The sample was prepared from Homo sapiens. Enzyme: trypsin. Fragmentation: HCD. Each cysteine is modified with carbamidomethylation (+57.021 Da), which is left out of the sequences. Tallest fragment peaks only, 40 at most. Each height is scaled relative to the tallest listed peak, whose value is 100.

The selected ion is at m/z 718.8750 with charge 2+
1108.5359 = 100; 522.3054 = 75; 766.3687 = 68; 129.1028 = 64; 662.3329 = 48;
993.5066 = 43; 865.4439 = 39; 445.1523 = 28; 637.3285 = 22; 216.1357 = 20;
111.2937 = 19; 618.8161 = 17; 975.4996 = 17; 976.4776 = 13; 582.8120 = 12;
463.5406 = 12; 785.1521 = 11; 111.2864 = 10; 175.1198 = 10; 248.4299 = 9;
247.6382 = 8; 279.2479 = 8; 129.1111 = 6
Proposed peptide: ISKDQVEDYALR
Confidence in the match: 0.99
Theoretical neutral mass: 1435.7307 Da; Matched intensity: 72%; Cleavages seen: 9 of 11; From protein: Methionine synthase (MTR, Q99707); Protein positions: 1233-1244; Species: Homo sapiens; Neutral mass: 1435.735 Da; Residues the ladder does not order: Y9-L11
Fragment matches: 175.12 y1; 522.31 y4; 637.33 y5; 766.37 y6; 865.44 y7; 993.51 y8; 1108.54 y9; 618.82 y10 2+; 662.33 y11 2+; 975.50 y8-H2O; 976.48 y8-NH3; 216.14 int. SK